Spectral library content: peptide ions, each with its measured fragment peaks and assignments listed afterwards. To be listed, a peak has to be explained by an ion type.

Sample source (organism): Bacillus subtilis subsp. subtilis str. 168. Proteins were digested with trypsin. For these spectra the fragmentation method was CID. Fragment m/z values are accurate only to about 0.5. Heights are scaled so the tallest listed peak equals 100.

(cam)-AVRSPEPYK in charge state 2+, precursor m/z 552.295
200.11	3	a2
310.19	5	y2
384.24	4	b3
397.80	13	b7^2+
407.23	47	y3
408.23	9	y3 13C
471.34	4	b4
543.47	12	prec-H2O^2+
568.40	4	b5
633.46	2	y5
669.37	6	a6
697.43	100	b6
698.41	33	b6 13C
720.44	6	y6
721.35	1	y6 13C
794.51	4	b7
795.58	2	b7 13C
859.54	4	y7-NH3
860.69	2	y7-NH3 13C
876.52	4	y7
877.60	2	y7 13C
957.53	26	b8
975.57	4	y8
976.67	3	y8 13C
Estimated confidence: good, 85%

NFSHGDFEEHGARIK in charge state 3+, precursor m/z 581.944
234.11	11	a2
405.77	11	y7^2+
466.00	12	y12^3+
533.64	12	b14^3+
629.96	39	y11^2+
658.19	7	b6
698.55	44	y12^2+
741.98	100	y13^2+
799.61	7	b14^2+
Estimated confidence: firm, 99%